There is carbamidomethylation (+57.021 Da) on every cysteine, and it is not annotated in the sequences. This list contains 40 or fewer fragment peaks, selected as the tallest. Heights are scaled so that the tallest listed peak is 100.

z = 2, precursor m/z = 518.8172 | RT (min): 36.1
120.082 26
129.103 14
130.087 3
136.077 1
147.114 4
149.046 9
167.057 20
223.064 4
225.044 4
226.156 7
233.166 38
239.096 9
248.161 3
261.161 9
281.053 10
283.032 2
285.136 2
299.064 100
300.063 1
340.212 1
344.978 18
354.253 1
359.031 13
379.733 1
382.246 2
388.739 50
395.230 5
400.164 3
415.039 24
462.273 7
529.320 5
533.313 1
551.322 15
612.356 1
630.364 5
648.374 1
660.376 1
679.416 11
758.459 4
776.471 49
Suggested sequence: LFPKGVFTK [99%]
Modifications: none
Chemical formula: C52H81N11O11
Bond coverage: 7 of 8
Species: Homo sapiens
Order not fixed by the main ion series: G5-V6
Ion assignments:
120.08 → immonium F
129.10 → y1-18
130.09 → y1-17
147.11 → y1
226.16 → int PK
233.17 → a2
248.16 → y2
261.16 → b2
340.21 → y6^2
379.73 → y7-18^2
382.25 → int PKGV
388.74 → y7^2
395.23 → y3
462.27 → y8^2
533.31 → y5-18
551.32 → y5
630.36 → int PKGVFT
679.42 → y6
758.46 → y7-18
776.47 → y7

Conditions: Organism of origin: Homo sapiens. Protein digestion was performed with trypsin. Peptides were fragmented with HCD.